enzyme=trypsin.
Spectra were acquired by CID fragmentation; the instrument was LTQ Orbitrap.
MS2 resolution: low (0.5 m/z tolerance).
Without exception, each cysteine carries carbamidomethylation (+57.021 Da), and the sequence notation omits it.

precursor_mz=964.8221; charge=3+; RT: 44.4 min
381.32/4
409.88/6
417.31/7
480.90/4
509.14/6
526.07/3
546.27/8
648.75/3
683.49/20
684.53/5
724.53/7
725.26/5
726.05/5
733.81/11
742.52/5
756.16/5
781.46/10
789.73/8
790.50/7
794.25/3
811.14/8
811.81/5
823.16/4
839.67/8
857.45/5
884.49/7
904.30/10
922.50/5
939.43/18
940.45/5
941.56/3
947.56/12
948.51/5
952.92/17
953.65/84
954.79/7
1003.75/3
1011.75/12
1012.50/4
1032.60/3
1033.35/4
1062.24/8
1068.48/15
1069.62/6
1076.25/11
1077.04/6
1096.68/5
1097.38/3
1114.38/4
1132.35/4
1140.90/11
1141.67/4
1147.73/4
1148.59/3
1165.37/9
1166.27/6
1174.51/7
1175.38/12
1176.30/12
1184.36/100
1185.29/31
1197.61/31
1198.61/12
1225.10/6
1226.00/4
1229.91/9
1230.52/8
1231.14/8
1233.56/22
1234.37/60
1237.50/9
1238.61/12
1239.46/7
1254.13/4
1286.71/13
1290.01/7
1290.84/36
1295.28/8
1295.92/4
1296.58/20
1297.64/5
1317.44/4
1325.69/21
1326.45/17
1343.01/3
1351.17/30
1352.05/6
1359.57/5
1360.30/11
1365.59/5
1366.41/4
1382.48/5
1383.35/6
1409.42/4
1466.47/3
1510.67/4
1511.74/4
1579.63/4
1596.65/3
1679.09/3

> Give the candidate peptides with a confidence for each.
QNALVSEENRIQTLVEEQQHELER (prob. 99%)

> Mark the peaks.
417.31: y(3); 546.27: y(4); 648.75: y(10)^2; 733.81: b(13)-NH3^2 or b(13)-H2O^2; 789.73: y(19)^3 or b(14)-H2O^2; 939.43: y(7); 940.45: y(7) iso1; 1011.75: y(16)^2; 1068.48: y(8); 1069.62: y(8) iso1; 1076.25: y(17)^2; 1140.90: y(18)^2; 1184.36: y(19)^2; 1197.61: y(9); 1198.61: y(9) iso1; 1233.56: y(20)^2; 1237.50: b(11)-NH3; 1238.61: b(21)^2; 1295.28: b(22)^2; 1296.58: y(10); 1297.64: y(10) iso1; 1325.69: y(22)^2; 1510.67: y(12); 1511.74: y(12) iso1

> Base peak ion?
The identity of the m/z 1184.36 peak is y(19)^2: the last 19 residues (SEENRIQTLVEEQQHELER), charge 2+.

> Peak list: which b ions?
b21 and b22.

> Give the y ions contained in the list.
y3, y4, y7, y8, y9, y10, y12, y16, y17, y18, y19, y20 and y22.

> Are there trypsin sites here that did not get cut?
1, located after R10.